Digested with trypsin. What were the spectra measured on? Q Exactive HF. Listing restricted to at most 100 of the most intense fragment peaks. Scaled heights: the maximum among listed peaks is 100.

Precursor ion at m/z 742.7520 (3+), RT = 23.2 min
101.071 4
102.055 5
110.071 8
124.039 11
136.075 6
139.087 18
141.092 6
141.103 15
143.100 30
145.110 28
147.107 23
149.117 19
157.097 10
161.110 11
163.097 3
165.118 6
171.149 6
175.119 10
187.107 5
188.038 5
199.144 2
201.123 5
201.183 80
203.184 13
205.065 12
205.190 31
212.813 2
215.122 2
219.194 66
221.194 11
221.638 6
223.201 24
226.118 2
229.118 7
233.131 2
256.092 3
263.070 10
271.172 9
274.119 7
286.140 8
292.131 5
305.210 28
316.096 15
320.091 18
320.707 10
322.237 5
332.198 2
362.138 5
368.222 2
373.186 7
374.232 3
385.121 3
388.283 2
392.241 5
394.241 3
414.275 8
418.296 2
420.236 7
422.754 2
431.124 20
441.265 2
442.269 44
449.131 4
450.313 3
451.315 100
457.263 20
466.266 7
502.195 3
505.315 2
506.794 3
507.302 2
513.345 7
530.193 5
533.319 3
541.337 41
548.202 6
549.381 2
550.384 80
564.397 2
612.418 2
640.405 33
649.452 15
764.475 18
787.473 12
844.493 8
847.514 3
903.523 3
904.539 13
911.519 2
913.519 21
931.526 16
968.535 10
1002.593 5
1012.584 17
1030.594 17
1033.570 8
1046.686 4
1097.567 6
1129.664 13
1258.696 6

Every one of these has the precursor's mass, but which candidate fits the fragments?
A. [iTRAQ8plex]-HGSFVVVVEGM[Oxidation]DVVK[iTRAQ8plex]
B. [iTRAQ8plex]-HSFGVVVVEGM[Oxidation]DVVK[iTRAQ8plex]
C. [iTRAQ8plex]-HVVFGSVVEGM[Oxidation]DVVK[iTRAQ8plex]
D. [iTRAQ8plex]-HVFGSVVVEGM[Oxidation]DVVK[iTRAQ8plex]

The answer is C. Count the b and y ions that match: 14 for A, 14 for B, 22 for C and 16 for D.

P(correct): 99%
What each peak is:
y1	451.32
y2	550.38
b1	442.27
b2	541.34
b3	640.41
cleaved tag	305.21
b6-18	913.52
b6-18^2	457.26
y4	764.48
int. GM[Oxidation]D	320.09
b7-18	1012.58
b7	1030.59
b6	931.53
y3	649.45
y6-64	904.54
b8	1129.66
int. GM[Oxidation]	205.07
b4	787.47
b3^2	320.71
int. M[Oxidation]D	263.07
y6	968.54
b2^2	271.17
int. VEG	286.14
a1	414.28
Imm-H	110.07
b5	844.49
int. VE	229.12
a2	513.35
b6^2	466.27
b9	1258.70
int. VV-28	171.15
y7	1097.57
b1^2	221.64
int. SV	187.11
int. M[Oxidation]DV	362.14
int. VE-28	201.12
a7	1002.59
Imm-E	102.06
int. EGM[Oxidation]D	449.13
y4-17^2	374.23
b7-18^2	506.79
b4^2	394.24
y5-64	847.51
y5	911.52
b5^2	422.75
int. VV	199.14